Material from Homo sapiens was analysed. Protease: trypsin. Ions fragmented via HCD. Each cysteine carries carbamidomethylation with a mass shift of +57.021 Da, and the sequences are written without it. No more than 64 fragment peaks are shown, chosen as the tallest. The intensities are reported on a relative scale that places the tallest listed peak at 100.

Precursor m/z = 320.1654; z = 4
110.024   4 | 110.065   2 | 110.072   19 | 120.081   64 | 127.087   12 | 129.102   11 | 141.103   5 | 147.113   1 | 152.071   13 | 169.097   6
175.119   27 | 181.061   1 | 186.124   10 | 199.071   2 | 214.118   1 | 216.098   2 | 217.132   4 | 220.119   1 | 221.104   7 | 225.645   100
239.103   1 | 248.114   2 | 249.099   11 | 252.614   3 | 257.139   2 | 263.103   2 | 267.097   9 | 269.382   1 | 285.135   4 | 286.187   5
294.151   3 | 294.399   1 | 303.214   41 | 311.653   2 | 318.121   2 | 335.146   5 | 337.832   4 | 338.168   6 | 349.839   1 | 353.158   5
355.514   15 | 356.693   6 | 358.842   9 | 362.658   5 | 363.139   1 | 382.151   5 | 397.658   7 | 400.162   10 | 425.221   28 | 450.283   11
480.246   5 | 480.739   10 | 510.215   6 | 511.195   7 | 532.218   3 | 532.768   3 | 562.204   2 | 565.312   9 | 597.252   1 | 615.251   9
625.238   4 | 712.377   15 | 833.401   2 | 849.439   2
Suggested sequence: NVSQHFDFKR - 0.99
Modifications: none; Formula: C57H84N18O16; Error: +1.0 ppm; Explained intensity: 70%; From protein: Zinc finger protein 621 (ZNF621, Q6ZSS3); Protein positions: 120-129; Precursor neutral mass: 1276.632 Da; Stretches of unproven order: N1-V2, S3-Q4
Annotation: 110.072 = immonium H | 120.081 = immonium F | 175.119 = y1 | 186.124 = a2 | 214.118 = b2 | 216.098 = internal-SQ | 217.132 = y3-NH3++ | 225.645 = y3++ | 257.139 = internal-HF-CO | 263.103 = internal-FD | 285.135 = internal-HF | 286.187 = y2-NH3 | 303.214 = y2 | 335.146 = internal-SQH-H2O | 353.158 = internal-SQH | 355.514 = y8+++ | 356.693 = y5++ | 400.162 = internal-HFD | 425.221 = y6++ | 450.283 = y3 | 480.246 = y7-H2O++ | 480.739 = y7-NH3++ | 532.768 = y8++ | 565.312 = y4 | 712.377 = y5 | 849.439 = y6